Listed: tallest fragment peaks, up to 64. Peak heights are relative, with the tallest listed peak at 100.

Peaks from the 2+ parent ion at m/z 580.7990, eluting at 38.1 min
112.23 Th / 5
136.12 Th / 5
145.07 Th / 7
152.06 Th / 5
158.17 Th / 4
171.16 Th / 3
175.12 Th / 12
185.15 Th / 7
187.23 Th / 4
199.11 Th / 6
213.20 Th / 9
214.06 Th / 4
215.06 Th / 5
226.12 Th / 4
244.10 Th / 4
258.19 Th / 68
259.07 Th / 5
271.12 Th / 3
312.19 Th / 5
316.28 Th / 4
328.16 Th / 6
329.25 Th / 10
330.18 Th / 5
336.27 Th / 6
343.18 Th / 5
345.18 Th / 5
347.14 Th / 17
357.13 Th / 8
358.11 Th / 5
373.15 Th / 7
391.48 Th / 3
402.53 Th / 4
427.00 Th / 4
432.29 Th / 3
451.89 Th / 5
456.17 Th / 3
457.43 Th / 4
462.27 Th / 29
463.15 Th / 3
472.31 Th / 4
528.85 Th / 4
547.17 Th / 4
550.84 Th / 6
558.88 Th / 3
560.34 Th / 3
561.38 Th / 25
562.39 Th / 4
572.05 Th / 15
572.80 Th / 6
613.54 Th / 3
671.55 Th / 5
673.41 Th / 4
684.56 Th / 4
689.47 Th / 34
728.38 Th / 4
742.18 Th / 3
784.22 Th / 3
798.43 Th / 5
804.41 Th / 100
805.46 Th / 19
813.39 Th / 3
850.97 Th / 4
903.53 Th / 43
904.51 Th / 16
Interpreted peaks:
175.12 y1 +R
347.14 y3 +AT
462.27 y4 +D
561.38 y5 +V
689.47 y6 +Q
804.41 y7 +D
903.53 y8 +V
145.07 b2 +SG
258.19 b3 +I
472.31 b5 +VD
158.17 y1-NH3
329.25 a4 or y3-H2O
572.05 p-H2O^2
463.15 y4 13C
562.39 y5 13C
805.46 y7 13C
904.51 y8 13C
Potential peptides: {"SGIVDQVDATR": 0.99}
Chemical formula: C47H81N15O19
Intensity explained: 65%
Cleavages seen: 8 of 10
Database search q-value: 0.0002
Protein's organism: Methylorubrum extorquens

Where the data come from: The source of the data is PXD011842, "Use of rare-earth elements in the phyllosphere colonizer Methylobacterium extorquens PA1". Sample from Methylorubrum extorquens PA1. Sample conditions: strain: PA1; material: bacterial cells. Proteins were proteolysed with trypsin. Instrument: Orbitrap Fusion; fragmentation: HCD. MS2 resolution: low (0.5 m/z tolerance).